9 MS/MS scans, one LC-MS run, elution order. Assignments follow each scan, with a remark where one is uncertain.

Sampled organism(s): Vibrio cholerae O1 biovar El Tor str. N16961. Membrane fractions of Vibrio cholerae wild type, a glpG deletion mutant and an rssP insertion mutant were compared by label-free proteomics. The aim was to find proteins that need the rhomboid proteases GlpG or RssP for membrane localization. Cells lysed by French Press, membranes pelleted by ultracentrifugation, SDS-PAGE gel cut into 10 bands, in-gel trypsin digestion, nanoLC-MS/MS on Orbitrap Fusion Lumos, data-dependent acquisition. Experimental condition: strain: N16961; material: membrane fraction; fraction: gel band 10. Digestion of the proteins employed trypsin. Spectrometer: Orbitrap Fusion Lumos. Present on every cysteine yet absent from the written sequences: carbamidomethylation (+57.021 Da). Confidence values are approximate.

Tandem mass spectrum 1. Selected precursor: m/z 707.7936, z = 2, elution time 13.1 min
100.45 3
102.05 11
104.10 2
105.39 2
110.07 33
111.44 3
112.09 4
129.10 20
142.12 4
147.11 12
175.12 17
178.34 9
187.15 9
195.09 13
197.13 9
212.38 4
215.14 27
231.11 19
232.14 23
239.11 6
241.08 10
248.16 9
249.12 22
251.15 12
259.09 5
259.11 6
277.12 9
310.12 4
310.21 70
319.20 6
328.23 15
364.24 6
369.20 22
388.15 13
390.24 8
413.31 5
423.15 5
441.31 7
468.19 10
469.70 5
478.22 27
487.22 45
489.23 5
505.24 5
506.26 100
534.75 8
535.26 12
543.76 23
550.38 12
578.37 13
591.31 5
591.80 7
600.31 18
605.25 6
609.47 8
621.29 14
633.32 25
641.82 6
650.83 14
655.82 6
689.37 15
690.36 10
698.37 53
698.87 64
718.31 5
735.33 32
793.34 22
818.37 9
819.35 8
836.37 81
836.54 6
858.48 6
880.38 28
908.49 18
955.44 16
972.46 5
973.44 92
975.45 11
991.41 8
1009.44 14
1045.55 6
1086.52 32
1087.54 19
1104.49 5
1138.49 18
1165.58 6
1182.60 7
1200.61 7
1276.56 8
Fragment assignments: {"y1 +K": 147.11, "y2 +T": 248.16, "y3 +A": 319.20, "y4 +A": 390.24, "y7 +GGE": 633.32, "y8 +C": 793.34, "y9 +S": 880.38, "y10 +E": 1009.44, "y11 +E": 1138.49, "b2 +EF": 277.12, "y1-H2O": 129.10, "y10-H2O": 991.41, "b2-H2O": 259.11, "b3-H2O": 388.15, "a1": 102.05, "a2": 249.12}
Candidates: {"EFEESCGGEAATK": 0.90}
Likely co-fragmented peptide: LTILHTNDHHGR/2 at m/z 707.37, with y1 175.12, b2 215.14, y2 232.14, b3 328.23, y3 369.20, b4 441.31, y4 506.26, y5 621.29, y6 735.33, y7 836.37, b8 908.49, y8 973.44, b9 1045.55, y9 1086.52

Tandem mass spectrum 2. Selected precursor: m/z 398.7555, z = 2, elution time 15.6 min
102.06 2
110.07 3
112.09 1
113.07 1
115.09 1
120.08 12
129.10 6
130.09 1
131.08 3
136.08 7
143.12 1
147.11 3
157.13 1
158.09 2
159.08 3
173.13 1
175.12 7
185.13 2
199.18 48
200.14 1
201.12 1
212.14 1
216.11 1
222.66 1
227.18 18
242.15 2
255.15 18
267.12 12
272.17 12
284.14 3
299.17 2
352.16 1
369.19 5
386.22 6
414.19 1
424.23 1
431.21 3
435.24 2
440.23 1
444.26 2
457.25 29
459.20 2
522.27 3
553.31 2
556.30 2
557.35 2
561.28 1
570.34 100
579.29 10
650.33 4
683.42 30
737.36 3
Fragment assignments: {"y1 +R": 175.12, "y2 +P": 272.17, "y3 +N": 386.22, "y4 +A": 457.25, "y5 +L": 570.34, "y6 +L": 683.42, "b2 +IL": 227.18, "y1-NH3": 158.09, "y2-NH3": 255.15, "y3-NH3": 369.19, "y4-NH3": 440.23, "y5-NH3": 553.31, "a2": 199.18, "int(LA-CO)": 157.13, "int(LA)": 185.13, "int(LAN)": 299.17, "immonium R-NH3": 112.09}
Candidates: {"ILLANPR": 0.50, "LLLANPR": 0.50}
These differ only by I and L, which have the same mass.

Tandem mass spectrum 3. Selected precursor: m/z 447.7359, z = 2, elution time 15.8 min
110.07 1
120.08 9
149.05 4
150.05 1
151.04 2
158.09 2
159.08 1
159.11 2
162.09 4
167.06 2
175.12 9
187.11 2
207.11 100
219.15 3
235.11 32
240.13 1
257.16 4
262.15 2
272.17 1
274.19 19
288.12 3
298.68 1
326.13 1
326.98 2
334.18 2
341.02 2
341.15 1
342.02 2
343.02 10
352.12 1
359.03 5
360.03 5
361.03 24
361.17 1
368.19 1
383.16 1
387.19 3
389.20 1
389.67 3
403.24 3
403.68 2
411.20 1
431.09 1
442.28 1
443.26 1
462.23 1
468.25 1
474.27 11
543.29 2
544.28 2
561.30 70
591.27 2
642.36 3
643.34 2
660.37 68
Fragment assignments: {"y1 +R": 175.12, "y2 +V": 274.19, "y3 +E": 403.24, "y4 +A": 474.27, "y5 +S": 561.30, "y6 +V": 660.37, "b2 +SF": 235.11, "b3 +V": 334.18, "y1-NH3": 158.09, "y2-NH3": 257.16, "y5-H2O": 543.29, "y5-NH3": 544.28, "y6-H2O": 642.36, "y6-NH3": 643.34, "a2": 207.11, "int(SA)": 159.08, "int(VS-CO)": 159.11, "int(VS)": 187.11, "int(SAE)": 288.12, "int(VSAE)": 387.19, "immonium F": 120.08}
Candidates: {"SFVSAEVR": 0.99}

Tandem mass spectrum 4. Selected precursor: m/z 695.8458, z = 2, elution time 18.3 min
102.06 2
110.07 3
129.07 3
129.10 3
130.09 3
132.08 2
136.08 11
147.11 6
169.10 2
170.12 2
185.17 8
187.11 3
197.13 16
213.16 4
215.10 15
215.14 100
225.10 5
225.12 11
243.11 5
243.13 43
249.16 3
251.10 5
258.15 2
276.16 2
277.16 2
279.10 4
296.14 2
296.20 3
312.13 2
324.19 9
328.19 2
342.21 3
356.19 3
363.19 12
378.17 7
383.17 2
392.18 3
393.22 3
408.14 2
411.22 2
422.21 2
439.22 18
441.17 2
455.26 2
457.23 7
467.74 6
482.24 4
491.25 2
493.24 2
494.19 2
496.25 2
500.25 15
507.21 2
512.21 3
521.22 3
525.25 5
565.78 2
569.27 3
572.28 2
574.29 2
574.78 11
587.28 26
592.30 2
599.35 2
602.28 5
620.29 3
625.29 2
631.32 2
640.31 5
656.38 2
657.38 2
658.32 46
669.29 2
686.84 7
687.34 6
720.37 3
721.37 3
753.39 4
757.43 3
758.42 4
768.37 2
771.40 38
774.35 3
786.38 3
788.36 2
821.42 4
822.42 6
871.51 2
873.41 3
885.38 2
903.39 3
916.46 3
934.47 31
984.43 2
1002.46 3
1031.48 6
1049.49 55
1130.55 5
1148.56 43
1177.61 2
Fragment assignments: {"y1 +K": 147.11, "y2 +E": 276.16, "y3 +S": 363.19, "y4 +H": 500.25, "y5 +S": 587.28, "y6 +A": 658.32, "y7 +L": 771.40, "y8 +Y": 934.47, "y8^2": 467.74, "y9 +D": 1049.49, "y9^2": 525.25, "y10 +V": 1148.56, "y10^2": 574.78, "y11^2 +I": 631.32, "b2 +EI": 243.13, "b3 +V": 342.21, "b4 +D": 457.23, "b5 +Y": 620.29, "y1-H2O": 129.10, "y1-NH3": 130.09, "y2-H2O": 258.15, "y4-H2O": 482.24, "y5-H2O": 569.27, "y6-H2O": 640.31, "y7-H2O": 753.39, "y8-H2O": 916.46, "y9-H2O": 1031.48, "y10-H2O": 1130.55, "y10-H2O^2": 565.78, "b2-H2O": 225.12, "b3-H2O": 324.19, "b4-H2O": 439.22, "b5-H2O": 602.28, "a1": 102.06, "a2": 215.14, "a5": 592.30, "prec-H2O^2": 686.84, "prec-NH3^2": 687.34, "int(VD-CO)": 187.11, "int(VD)": 215.10, "int(SH)": 225.10, "int(YL-CO)": 249.16, "int(DY-CO)": 251.10, "int(YL)": 277.16, "int(DY)": 279.10, "int(ASH)": 296.14, "int(SHS)": 312.13, "int(IVD)": 328.19, "int(VDY)": 378.17, "int(ASHS)": 383.17, "int(DYL)": 392.18, "int(SHSE)": 441.17, "int(IVDY)": 491.25, "immonium H": 110.07, "immonium Y": 136.08}
Candidates: {"EIVDYLASHSEK": 0.99}
Likely co-fragmented peptide: VINQLTGGLAGM(ox)AK/2 at m/z 694.88, with b2 213.16, y4 422.21, b4 455.26, y5 493.24, y8 720.37, y9 821.42

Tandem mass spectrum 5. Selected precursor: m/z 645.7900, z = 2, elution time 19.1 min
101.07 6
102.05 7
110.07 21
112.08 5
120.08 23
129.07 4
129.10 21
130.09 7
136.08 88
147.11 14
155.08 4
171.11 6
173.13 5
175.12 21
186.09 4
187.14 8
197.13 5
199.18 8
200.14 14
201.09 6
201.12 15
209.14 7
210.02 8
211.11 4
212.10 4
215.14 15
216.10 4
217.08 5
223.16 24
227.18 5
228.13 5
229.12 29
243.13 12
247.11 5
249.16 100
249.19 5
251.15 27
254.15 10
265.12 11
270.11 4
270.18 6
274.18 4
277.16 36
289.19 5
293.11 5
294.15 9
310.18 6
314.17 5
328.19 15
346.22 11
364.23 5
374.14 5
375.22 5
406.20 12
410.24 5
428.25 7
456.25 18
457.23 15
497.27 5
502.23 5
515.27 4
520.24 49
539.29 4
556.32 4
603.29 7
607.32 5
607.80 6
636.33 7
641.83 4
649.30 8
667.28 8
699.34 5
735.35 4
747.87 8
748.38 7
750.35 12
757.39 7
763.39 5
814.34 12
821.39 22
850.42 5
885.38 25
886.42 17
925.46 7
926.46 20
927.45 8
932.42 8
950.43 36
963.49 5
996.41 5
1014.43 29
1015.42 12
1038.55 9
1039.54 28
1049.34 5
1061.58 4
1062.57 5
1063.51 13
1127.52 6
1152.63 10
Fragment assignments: {"y1 +K": 147.11, "y2 +M(ox)": 294.15, "y4 +PE": 520.24, "y5 +M(ox)": 667.28, "y6 +F": 814.34, "y7 +A": 885.38, "y8 +E": 1014.43, "y9 +L": 1127.52, "b2 +YL": 277.16, "b3 +E": 406.20, "y1-H2O": 129.10, "y1-NH3": 130.09, "y4-CH4SO": 456.25, "y4-H2O": 502.23, "y5-CH4SO": 603.29, "y6-CH4SO": 750.35, "y8-CH4SO": 950.43, "y8-H2O": 996.41, "y9-CH4SO": 1063.51, "a2": 249.16, "int(LEA)": 314.17, "int(M(ox)PE)": 374.14, "immonium E": 102.05, "immonium F": 120.08, "immonium Y": 136.08}
Candidates: {"YLEAFM(ox)PEM(ox)K": 0.99}

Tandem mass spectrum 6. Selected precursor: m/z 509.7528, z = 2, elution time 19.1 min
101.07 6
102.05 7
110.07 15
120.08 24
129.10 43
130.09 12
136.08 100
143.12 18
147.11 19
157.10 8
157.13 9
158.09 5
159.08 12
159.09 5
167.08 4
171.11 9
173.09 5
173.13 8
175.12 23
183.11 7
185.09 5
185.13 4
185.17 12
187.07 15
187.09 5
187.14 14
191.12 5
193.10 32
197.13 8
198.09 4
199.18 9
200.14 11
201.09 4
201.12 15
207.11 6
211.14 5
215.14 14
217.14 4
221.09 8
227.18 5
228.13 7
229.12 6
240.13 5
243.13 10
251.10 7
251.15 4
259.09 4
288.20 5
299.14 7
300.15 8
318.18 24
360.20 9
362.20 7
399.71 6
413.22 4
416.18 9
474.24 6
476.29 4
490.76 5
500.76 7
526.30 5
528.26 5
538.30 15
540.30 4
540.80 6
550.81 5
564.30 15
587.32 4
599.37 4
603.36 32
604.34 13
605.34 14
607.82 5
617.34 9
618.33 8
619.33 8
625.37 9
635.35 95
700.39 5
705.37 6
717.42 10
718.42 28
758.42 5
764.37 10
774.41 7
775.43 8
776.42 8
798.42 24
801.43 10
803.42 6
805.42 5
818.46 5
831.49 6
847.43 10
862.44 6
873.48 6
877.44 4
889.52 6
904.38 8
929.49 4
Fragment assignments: {"y1 +R": 175.12, "y2 +L": 288.20, "y4 +SY": 538.30, "y5 +P": 635.35, "y5^2": 318.18, "y6 +Y": 798.42, "y6^2": 399.71, "b2 +GY": 221.09, "y1-NH3": 158.09, "y5-H2O": 617.34, "a2": 193.10, "immonium Y": 136.08}
Candidates: {"GYYPSYLR": 0.98}

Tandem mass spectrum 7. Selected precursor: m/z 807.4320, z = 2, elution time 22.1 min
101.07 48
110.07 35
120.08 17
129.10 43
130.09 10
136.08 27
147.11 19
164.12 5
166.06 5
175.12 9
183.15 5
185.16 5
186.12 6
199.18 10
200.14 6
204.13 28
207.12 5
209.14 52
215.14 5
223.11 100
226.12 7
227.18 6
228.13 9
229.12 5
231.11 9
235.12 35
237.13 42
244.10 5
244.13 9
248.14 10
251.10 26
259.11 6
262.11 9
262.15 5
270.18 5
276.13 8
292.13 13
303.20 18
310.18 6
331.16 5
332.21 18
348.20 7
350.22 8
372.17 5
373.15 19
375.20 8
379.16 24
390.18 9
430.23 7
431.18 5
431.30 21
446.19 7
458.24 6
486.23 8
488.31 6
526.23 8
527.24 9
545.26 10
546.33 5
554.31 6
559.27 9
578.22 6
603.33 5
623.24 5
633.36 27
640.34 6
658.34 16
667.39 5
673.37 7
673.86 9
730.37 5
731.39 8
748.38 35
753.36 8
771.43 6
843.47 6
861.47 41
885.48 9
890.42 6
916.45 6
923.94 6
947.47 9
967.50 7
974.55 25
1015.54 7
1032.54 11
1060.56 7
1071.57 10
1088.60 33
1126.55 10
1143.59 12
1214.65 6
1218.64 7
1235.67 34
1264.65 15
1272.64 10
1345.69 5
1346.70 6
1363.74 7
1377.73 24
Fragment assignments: {"y1 +K": 147.11, "y4 +LLD": 488.31, "y5 +D": 603.33, "y6 +Q": 731.39, "y8 +SE": 947.47, "y9 +L": 1060.56, "y11 +GF": 1264.65, "y12 +I": 1377.73, "b2 +HV": 237.13, "b3 +I": 350.22, "b5 +GF": 554.31, "b6 +L": 667.39, "b10": 1126.55, "y1-H2O": 129.10, "y1-NH3": 130.09, "y2-H2O": 244.13, "b3-H2O": 332.21, "a2": 209.14, "int(VIG)": 270.18, "immonium Q": 101.07, "immonium H": 110.07, "immonium F": 120.08}
Candidates: {"HVIGFLSEQDLLDK": 0.99}

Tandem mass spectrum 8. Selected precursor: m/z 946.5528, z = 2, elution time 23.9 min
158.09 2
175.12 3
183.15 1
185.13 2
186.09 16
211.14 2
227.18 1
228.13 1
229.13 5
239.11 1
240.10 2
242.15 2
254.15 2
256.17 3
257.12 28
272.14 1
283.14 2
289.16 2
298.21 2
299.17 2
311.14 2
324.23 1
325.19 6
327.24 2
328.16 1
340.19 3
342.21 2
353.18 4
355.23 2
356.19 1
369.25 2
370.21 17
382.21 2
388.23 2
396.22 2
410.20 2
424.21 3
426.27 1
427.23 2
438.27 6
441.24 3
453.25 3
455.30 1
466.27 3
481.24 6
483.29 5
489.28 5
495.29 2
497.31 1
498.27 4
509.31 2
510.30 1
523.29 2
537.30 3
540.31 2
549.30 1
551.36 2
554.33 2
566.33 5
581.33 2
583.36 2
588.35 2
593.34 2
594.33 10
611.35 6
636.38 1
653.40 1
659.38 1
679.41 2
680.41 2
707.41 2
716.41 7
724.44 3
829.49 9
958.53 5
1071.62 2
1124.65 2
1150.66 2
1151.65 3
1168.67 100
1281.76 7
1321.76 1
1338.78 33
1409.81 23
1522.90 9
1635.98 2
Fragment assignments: {"y1 +R": 175.12, "y2 +N": 289.16, "y3 +V": 388.23, "y4 +T": 489.28, "y5 +V": 588.35, "y6 +A": 659.38, "y7 +G": 716.41, "y8 +I": 829.49, "y9 +E": 958.53, "y10 +I": 1071.62, "y11 +P": 1168.67, "y12 +L": 1281.76, "y13 +G": 1338.78, "y14 +A": 1409.81, "y15 +L": 1522.90, "y16 +L": 1635.98, "b2 +NA": 186.09, "b3 +A": 257.12, "b4 +L": 370.21, "b5 +L": 483.29, "b6 +A": 554.33, "b7 +G": 611.35, "b8 +L": 724.44, "y2-NH3": 272.14, "y11-H2O": 1150.66, "y11-NH3": 1151.65, "y13-NH3": 1321.76, "b3-H2O": 239.11, "b3-NH3": 240.10, "b4-NH3": 353.18, "b5-NH3": 466.27, "b6-NH3": 537.30, "b7-H2O": 593.34, "b7-NH3": 594.33, "b8-NH3": 707.41, "a2": 158.09, "a3": 229.13, "a4": 342.21, "a5": 455.30, "a7": 583.36, "int(LP-CO)": 183.15, "int(AL)": 185.13, "int(LP)": 211.14, "int(LL)": 227.18, "int(GAV)": 228.13, "int(LAG)": 242.15, "int(AAL)": 256.17, "int(ALL)": 298.21, "int(LPI)": 324.23, "int(PIE)": 340.19, "int(LLAG)": 355.23, "int(AALL)": 369.25, "int(PIEIGA)": 581.33}
Candidates: {"NAALLAGLPIEIGAVTVNR": 0.99}

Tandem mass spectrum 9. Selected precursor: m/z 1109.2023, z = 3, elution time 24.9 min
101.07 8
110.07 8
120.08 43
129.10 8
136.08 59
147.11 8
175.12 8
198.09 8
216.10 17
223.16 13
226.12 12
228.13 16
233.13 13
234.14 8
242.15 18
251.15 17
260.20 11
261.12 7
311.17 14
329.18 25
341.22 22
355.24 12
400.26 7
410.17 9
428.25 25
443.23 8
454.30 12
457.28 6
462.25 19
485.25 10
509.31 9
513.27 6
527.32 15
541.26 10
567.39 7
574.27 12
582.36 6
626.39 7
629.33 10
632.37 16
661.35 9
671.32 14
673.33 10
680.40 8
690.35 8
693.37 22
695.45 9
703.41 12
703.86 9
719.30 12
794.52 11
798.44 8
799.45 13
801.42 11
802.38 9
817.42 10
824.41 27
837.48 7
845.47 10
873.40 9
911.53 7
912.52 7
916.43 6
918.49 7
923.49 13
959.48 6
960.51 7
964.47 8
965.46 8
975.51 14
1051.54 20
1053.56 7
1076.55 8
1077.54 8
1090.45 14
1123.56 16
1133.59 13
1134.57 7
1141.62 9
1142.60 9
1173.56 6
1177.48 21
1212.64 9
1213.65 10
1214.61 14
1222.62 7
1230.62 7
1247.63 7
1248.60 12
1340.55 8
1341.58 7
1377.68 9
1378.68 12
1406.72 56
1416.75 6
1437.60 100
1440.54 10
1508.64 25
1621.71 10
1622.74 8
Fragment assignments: {"y1 +R": 175.12, "y3 +YF": 485.25, "y5 +GE": 671.32, "y7 +AM": 873.40, "y9 +GC": 1090.45, "y10 +S": 1177.48, "y11 +Y": 1340.55, "y12 +P": 1437.60, "y12^2": 719.30, "y13 +A": 1508.64, "y14 +L": 1621.71, "b2 +NT": 216.10, "b3 +I": 329.18, "b4 +V": 428.25, "b5 +V": 527.32, "b6 +V": 626.39, "b2-H2O": 198.09, "b3-H2O": 311.17, "b5-H2O": 509.31, "b7-NH3": 680.40, "b9-H2O": 837.48, "b11-H2O": 1053.56, "a4": 400.26, "immonium Q": 101.07, "immonium F": 120.08, "immonium Y": 136.08}
Candidates: {"NTIVVVASASESAALQYLAPYSGCAMGEYFR": 0.99}